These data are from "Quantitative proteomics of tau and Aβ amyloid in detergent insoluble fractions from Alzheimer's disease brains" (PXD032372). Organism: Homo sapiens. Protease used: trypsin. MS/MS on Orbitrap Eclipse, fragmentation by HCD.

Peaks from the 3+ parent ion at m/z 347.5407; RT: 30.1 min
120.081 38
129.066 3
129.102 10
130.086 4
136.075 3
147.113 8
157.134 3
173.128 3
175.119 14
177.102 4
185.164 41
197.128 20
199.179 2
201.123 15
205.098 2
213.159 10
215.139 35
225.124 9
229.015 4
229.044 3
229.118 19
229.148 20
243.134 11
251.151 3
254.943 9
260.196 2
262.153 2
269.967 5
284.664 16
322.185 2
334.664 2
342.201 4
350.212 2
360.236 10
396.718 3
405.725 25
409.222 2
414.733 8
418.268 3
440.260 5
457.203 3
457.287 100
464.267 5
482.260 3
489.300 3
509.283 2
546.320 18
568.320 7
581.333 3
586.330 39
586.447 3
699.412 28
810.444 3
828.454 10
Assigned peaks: 175.119 -> y1 +R, 360.236 -> y3 +GK, 457.287 -> y4 +P, 229.148 -> y4^2, 586.330 -> y5 +E, 699.412 -> y6 +I, 350.212 -> y6^2, 828.454 -> y7 +E, 414.733 -> y7^2, 464.267 -> y8^2 +V, 213.159 -> b2 +LV, 342.201 -> b3 +E, 440.260 -> y4-NH3, 568.320 -> y5-H2O, 284.664 -> y5-H2O^2, 810.444 -> y7-H2O, 405.725 -> y7-H2O^2, 185.164 -> a2, 201.123 -> internal VE-CO, 215.139 -> internal EI-CO, 225.124 -> internal EI-H2O, 229.118 -> internal VE, 243.134 -> internal EI
Call: LVEIEPGKR - 99%
Modifications: none; Molecular formula: C46H81N13O14; Monoisotopic mass: 1039.6026 Da; Explained intensity: 72%; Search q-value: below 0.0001; Protein's organism: Homo sapiens